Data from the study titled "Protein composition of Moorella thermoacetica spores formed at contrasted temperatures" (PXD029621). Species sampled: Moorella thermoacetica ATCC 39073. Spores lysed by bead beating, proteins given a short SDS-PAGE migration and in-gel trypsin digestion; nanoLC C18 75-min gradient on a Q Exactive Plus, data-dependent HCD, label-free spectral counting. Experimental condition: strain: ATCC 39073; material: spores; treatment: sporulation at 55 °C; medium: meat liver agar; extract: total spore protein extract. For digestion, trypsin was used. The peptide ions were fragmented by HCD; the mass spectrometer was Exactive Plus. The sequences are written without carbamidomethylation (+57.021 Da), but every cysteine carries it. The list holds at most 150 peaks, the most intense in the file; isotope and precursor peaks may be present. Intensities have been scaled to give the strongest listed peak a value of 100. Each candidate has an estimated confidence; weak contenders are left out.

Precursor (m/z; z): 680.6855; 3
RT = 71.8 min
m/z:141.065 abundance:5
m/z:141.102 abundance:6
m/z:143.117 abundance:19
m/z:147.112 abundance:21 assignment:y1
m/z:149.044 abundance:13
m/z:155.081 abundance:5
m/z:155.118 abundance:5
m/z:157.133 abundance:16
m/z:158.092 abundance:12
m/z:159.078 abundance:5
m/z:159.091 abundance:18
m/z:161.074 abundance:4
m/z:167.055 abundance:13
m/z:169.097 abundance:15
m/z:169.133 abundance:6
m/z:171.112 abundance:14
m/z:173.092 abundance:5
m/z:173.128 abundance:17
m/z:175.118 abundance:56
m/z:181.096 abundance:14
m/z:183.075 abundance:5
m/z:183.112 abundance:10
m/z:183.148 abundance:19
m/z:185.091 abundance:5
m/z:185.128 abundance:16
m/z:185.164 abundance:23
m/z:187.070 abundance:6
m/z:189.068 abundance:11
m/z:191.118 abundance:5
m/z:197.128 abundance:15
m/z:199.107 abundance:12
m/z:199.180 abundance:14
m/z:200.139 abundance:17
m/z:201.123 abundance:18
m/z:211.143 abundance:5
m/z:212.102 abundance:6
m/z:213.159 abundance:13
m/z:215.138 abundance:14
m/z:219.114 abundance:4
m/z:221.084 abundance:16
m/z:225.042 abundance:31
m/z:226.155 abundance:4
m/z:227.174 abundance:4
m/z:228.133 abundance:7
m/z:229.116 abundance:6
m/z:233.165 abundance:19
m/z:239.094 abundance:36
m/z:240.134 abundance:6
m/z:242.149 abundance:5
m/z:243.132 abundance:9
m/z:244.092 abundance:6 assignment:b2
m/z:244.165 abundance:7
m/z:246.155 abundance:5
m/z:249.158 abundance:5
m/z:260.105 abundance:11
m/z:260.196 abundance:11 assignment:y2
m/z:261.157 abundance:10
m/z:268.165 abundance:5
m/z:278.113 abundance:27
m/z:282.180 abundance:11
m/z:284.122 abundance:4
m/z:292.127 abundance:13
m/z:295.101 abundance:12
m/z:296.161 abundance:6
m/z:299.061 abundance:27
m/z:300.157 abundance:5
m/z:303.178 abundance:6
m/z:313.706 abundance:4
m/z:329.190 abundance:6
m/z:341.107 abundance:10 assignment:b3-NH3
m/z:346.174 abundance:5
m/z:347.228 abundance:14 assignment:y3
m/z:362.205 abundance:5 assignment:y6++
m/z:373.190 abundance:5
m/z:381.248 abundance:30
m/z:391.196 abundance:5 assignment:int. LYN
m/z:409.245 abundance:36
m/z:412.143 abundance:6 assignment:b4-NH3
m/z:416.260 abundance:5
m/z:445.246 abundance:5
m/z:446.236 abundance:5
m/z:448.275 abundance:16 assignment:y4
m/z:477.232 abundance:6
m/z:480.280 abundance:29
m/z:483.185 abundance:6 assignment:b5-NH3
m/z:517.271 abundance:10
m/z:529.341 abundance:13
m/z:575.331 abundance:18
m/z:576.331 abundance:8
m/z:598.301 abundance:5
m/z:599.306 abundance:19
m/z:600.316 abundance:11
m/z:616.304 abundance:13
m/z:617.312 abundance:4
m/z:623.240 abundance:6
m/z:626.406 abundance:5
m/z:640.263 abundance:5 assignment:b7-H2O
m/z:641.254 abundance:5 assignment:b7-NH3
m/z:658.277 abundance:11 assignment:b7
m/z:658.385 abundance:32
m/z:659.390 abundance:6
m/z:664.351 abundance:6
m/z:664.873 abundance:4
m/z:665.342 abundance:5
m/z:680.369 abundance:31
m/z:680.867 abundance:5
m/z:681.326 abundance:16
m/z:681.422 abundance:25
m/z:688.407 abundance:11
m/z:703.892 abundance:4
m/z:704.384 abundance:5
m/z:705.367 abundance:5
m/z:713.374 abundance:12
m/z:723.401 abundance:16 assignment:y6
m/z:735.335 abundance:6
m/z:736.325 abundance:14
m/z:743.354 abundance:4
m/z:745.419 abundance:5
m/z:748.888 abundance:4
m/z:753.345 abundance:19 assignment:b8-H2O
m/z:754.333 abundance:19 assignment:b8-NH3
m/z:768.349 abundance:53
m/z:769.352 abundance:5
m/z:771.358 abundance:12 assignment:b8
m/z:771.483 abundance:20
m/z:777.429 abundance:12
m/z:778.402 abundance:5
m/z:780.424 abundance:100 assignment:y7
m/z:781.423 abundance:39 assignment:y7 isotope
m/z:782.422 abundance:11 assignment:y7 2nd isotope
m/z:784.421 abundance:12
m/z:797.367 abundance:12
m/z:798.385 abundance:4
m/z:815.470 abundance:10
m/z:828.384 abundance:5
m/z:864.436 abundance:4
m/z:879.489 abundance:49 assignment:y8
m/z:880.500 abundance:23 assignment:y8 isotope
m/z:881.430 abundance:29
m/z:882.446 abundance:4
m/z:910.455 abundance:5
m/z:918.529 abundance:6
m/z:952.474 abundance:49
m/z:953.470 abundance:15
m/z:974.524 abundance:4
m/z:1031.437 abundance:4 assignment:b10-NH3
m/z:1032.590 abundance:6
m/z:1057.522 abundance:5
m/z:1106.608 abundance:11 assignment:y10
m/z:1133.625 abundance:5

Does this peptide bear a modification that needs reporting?
No, none.

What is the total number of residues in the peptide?
19 amino acid residues.

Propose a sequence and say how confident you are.
#1 QDNAAGTLYNLVGFQTSLK (99%)